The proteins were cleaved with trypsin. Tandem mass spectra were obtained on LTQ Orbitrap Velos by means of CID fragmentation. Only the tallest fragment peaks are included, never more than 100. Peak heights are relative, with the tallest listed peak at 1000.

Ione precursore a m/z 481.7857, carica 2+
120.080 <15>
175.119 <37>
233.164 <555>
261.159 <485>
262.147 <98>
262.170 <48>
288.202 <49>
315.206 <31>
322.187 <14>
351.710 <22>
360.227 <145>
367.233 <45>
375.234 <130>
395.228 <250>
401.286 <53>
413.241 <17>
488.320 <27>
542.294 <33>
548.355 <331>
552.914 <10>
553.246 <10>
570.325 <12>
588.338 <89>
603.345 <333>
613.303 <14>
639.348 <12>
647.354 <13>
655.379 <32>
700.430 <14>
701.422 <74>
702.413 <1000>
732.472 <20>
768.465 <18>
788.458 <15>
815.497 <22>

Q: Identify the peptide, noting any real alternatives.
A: FLVDLLSR, very strong, 99%

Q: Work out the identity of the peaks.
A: 175.119 y1, 375.234 y3, 488.320 y4, 603.345 y5, 702.413 y6, 351.710 y6 2+, 815.497 y7, 261.159 b2, 360.227 b3, 588.338 b5, 701.422 b6, 788.458 b7, 570.325 b5-H2O, 233.164 a2, 120.080 immonium F